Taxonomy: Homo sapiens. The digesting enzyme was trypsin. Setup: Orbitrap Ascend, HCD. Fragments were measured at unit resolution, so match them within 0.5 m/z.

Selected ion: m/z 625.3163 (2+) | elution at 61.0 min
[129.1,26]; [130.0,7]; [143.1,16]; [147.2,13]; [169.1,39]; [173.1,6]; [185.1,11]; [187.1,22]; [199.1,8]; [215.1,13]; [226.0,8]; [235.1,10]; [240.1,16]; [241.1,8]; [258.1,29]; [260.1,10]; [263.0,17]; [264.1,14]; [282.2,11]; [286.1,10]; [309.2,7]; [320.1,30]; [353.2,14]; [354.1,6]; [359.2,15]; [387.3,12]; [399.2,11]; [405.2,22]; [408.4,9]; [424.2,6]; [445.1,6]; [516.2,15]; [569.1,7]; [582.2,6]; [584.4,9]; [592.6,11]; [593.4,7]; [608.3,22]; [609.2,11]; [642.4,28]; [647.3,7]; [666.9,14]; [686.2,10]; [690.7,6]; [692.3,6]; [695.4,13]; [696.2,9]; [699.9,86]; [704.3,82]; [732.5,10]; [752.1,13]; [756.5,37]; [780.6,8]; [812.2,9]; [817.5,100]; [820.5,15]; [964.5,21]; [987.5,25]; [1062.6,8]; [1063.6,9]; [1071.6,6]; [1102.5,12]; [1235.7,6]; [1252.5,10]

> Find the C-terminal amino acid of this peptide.
Residue: arginine (R).

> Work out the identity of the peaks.
185.1 y1, 235.1 a2, 263.0 b2, 282.2 y2, 320.1 b3, 405.2 a4, 445.1 y3, 516.2 y4, 647.3 y5, 704.3 y6, 817.5 y7, 987.5 y9, 1102.5 y10

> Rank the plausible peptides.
{"FDGILGMAYPR(+10)": "high"}

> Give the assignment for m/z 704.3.
The signal at m/z 704.3 corresponds to y6, namely the last 6 residues (GMAYPR), charge 1+.

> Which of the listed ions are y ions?
y1, y2, y3, y4, y5, y6, y7, y9 and y10.